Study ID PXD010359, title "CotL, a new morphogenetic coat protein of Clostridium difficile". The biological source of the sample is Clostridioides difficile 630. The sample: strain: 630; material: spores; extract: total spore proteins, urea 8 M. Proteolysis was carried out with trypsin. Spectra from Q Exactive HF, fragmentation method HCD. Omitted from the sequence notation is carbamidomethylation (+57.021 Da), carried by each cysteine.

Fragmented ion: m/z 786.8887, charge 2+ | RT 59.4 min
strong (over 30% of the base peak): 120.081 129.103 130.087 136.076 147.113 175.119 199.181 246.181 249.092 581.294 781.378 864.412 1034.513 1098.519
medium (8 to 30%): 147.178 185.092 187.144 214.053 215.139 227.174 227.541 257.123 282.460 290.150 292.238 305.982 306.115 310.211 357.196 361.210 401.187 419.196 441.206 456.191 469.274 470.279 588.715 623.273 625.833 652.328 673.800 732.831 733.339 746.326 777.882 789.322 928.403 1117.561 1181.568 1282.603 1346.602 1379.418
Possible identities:
1. LLTM[Oxidation]GLM[Oxidation]EAGYDVK, 0.99
Formula: C68H113N15O23S2
Error: +3.4 ppm
Share of listed intensity explained: 71%
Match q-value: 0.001
Source protein: Indole pyruvate ferredoxin/flavodoxin oxidoreductase (iorB, Q181W6)
Protein positions: 21-34
Species: Clostridioides difficile
Order not fixed by the main ion series: G5-L6, G10-Y11
Interpreted peaks: 147.11 is y1, 246.18 is y2, 361.21 is y3, 581.29 is y5, 652.33 is y6, 781.38 is y7, 928.40 is y8, 1098.52 is y10, 623.27 is y11++, 1346.60 is y12, 673.80 is y12++, 227.17 is b2, 129.10 is y1-H2O, 130.09 is y1-NH3, 864.41 is y8-CH4SO, 456.19 is y8-NH3++, 1034.51 is y10-CH4SO, 1282.60 is y12-CH4SO, 310.21 is b3-H2O, 199.18 is a2, 777.88 is precursor-H2O++, 187.14 is internal LT-CO, 215.14 is internal LT, 249.09 is internal TM[Oxidation], 306.12 is internal TM[Oxidation]G, 419.20 is internal LTM[Oxidation]G, 136.08 is Y immonium